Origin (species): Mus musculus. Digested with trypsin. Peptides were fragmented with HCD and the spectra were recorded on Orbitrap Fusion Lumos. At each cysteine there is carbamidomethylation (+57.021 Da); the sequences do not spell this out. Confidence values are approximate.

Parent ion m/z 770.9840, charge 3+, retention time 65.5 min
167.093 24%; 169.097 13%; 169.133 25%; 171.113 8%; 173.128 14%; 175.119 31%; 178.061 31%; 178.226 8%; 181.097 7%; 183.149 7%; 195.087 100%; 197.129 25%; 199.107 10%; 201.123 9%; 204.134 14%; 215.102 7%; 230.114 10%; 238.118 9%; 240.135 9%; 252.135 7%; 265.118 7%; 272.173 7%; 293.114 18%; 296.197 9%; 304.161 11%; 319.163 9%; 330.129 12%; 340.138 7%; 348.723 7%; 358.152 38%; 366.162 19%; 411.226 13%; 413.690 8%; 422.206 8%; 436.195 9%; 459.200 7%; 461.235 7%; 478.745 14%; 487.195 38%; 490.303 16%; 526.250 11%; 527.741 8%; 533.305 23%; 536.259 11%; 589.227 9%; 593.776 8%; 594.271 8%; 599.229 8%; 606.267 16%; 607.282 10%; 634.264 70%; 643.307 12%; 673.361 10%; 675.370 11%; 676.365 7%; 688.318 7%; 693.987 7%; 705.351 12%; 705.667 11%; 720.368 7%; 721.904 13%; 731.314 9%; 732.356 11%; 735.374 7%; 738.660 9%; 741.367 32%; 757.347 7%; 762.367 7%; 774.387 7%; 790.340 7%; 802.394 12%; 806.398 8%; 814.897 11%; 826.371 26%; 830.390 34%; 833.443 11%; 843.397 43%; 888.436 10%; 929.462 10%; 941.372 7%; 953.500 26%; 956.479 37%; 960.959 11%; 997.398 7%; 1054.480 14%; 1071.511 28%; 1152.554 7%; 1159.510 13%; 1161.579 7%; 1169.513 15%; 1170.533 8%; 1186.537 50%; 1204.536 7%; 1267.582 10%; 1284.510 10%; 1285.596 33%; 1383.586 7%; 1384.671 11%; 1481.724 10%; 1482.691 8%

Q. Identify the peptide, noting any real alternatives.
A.
#1 GHYEFPVVDDLS[Phospho]S[Phospho]GDTKER (confidence 99%)

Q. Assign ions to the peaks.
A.
- 167.093: a2
- 175.119: y1
- 195.087: b2
- 296.197: PVV internal
- 304.161: y2
- 330.129: VDD internal
- 340.138: b3-H2O
- 358.152: b3
- 366.162: b6²⁺
- 411.226: PVVD internal
- 459.200: a4
- 487.195: b4
- 526.250: PVVDD internal
- 527.741: y9-H3PO4²⁺
- 533.305: y4
- 606.267: a5
- 634.264: b5
- 688.318: y6-NH3
- 705.351: y6
- 731.314: b6
- 774.387: y7-H3PO4
- 802.394: a7
- 830.390: b7
- 929.462: b8
- 941.372: y8-H3PO4
- 1159.510: b10
- 1284.510: y11-H3PO4
- 1383.586: y12-H3PO4

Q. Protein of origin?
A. UPF0606 protein KIAA1549 (Kiaa1549, Q68FD9), residues 1532 to 1550 (other genes whose proteins hold it: 1).

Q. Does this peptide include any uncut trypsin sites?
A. 1 (after K17).

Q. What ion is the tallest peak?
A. Ion b2 is the peak at m/z 195.087: the first 2 residues (GH), charge 1+.

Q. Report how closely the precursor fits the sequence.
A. The deviation from the calculated m/z of 770.9820 is +2.5 ppm.